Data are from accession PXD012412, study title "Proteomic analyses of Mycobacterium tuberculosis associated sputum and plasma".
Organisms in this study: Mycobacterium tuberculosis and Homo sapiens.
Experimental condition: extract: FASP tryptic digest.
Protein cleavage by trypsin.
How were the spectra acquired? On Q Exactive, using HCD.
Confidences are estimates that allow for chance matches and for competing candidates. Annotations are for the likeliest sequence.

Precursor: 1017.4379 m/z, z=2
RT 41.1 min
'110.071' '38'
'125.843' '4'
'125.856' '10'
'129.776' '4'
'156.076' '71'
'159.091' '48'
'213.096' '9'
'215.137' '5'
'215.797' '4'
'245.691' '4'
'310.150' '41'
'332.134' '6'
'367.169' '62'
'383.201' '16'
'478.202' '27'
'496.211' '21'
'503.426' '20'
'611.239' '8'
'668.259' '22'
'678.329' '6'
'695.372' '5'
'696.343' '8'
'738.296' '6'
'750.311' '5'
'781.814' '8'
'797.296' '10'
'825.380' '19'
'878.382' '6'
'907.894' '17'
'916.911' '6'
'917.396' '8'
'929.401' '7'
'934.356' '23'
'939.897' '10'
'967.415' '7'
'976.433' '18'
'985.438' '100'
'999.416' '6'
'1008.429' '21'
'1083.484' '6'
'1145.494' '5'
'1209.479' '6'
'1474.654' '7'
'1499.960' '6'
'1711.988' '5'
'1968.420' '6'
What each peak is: 110.07 -> immonium H, 156.08 -> y1, 159.09 -> immonium W, 213.10 -> y2, 215.14 -> b2, 310.15 -> y3, 367.17 -> y4, 383.20 -> b3-18, 478.20 -> y5-18, 496.21 -> y5, 611.24 -> y6, 668.26 -> y7, 678.33 -> b6-18, 696.34 -> b6, 738.30 -> y13^2+, 781.81 -> y14^2+, 797.30 -> y8, 825.38 -> b7, 934.36 -> y9, 939.90 -> b17^2+, 985.44 -> precursor-64^2+, 1008.43 -> precursor-18^2+, 1083.48 -> b9-17, 1145.49 -> y11-64, 1209.48 -> y11, 1474.65 -> b13-64
Suggested sequence: LTWASHEKM[Oxidation]HEGDEGPGH [high, 99%]
Precursor error: -4.2 ppm
Precursor neutral mass: 2032.861 Da
Stretches of unproven order: L1-T2, W3-A4, K8-M9